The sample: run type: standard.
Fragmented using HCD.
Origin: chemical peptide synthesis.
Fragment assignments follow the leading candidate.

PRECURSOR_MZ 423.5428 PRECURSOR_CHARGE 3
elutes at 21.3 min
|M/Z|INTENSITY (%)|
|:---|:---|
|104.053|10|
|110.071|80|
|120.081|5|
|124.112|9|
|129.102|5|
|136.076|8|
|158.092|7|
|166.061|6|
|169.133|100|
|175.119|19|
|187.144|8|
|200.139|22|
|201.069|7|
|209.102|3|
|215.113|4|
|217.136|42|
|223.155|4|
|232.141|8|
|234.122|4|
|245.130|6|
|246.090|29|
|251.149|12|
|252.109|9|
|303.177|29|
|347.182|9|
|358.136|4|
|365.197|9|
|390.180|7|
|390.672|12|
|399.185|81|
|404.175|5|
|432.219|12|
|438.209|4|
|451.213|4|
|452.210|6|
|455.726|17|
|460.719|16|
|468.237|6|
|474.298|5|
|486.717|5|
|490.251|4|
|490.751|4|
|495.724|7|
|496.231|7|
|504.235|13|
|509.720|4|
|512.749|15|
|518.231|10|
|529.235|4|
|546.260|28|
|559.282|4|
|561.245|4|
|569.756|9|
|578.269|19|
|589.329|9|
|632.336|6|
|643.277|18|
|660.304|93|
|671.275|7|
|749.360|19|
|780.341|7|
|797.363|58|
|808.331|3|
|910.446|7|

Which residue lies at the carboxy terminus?
Arginine [R].

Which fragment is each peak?
y6 (660.30), y7^2+ (399.19), imm H (110.07), y7 (797.36), a2 (217.14), int(MN) (246.09), y3 (303.18), y5 (546.26), y10^2+ (578.27), y1 (175.12), y6-NH3 (643.28), y8^2+ (455.73), y9^2+ (512.75), y9-NH3^2+ (504.24), y7-NH3^2+ (390.67), int(LH) (251.15), y4 (432.22), imm M (104.05), y10-NH3^2+ (569.76), int(HN) (252.11), y2 (232.14), int(MNLH) (496.23), y7-H2O^2+ (390.18), y7-NH3 (780.34), y1-NH3 (158.09), y8 (910.45), b2 (245.13), y2-NH3 (215.11), y5-NH3 (529.24), int(LH-CO) (223.16), int(NNE) (358.14)

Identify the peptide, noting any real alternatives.
* LMNLHNNEAGR - high, 99%

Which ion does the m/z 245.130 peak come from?
For m/z 245.130, the assignment is b2: the first 2 residues (LM), charge 1+.

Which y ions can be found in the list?
y1, y2, y3, y4, y5, y6, y7, y8, y9 and y10.

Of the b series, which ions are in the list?
b2.